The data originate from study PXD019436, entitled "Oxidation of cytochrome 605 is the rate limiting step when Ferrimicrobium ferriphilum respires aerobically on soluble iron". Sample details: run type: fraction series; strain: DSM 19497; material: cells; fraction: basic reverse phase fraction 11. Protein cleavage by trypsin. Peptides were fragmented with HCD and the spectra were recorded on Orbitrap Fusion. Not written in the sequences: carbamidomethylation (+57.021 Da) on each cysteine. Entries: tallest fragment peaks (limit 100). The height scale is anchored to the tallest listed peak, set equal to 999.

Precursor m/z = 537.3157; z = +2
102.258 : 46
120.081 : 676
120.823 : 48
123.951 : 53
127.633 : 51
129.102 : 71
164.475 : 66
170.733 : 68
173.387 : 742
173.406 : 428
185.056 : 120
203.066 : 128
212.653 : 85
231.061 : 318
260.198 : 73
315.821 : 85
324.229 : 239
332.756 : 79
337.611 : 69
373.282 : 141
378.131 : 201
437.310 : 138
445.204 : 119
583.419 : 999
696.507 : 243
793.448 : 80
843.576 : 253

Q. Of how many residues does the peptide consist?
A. Its length is 9 residues.

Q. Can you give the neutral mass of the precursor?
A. Multiplying (m/z − 1.00728) by 2 gives a neutral mass of 1072.617 Da.

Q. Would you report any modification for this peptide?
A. No, none to report.

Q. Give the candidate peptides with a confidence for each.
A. DDFLPILIK
Reliability: 99%
Close rivals: none close

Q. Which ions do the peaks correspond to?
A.
- 120.081: immonium F
- 129.102: y1-H2O
- 203.066: a2
- 231.061: b2
- 260.198: y2
- 324.229: int LPI
- 373.282: y3
- 378.131: b3
- 437.310: int LPIL
- 583.419: y5
- 696.507: y6
- 843.576: y7

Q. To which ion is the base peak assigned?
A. m/z 583.419 is assigned as y5, that is, the last 5 residues (PILIK), charge 1+.

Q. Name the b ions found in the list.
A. b2 and b3.

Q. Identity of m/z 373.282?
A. mz=373.282; ion=y3; description=the last 3 residues (LIK), charge 1+

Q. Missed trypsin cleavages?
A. Missed sites: 0.